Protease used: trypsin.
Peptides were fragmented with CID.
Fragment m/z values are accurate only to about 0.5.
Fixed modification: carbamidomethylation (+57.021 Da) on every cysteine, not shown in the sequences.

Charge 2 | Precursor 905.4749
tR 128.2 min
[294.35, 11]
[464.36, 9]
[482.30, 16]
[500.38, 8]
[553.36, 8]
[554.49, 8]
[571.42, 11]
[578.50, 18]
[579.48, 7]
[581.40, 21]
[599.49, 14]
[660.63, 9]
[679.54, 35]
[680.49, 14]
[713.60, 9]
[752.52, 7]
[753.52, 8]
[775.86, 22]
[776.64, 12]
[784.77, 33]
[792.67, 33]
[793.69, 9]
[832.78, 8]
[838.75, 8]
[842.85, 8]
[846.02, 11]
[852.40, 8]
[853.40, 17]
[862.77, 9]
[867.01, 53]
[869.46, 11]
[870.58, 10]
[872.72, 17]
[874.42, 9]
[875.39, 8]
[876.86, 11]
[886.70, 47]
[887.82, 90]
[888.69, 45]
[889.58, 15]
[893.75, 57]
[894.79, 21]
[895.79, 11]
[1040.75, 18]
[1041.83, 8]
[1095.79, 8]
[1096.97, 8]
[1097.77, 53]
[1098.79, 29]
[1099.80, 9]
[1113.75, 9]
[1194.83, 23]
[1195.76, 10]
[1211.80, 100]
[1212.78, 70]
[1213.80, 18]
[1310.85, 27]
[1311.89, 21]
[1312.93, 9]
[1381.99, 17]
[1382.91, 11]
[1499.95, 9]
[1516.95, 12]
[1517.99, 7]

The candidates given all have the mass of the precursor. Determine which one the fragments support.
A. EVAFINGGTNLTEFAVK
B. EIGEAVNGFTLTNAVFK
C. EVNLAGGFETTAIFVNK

Which one? B, EIGEAVNGFTLTNAVFK.

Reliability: confident
Fragment annotation: 1211.80 is y11, 1212.78 is y11 iso1, 893.75 is y8, 1097.77 is y10, 679.54 is y6, 784.77 is y15++, 792.67 is y7, 1098.79 is y10 iso1, 1310.85 is y12, 1311.89 is y12 iso1, 894.79 is y8 iso1, 581.40 is b6-H2O, 578.50 is y5, 1040.75 is y9, 1381.99 is y13, 482.30 is b5-H2O, 599.49 is b6, 680.49 is y6 iso1, 1516.95 is b15, 571.42 is a6, 1382.91 is y13 iso1, 294.35 is y2, 713.60 is b7, 464.36 is y4, 1499.95 is b15-NH3, 793.69 is y7 iso1, 1113.75 is b11-H2O, 500.38 is b5, 1041.83 is y9 iso1, 753.52 is b8-NH3, 579.48 is y5 iso1, 752.52 is b8-H2O, 1517.99 is b15 iso1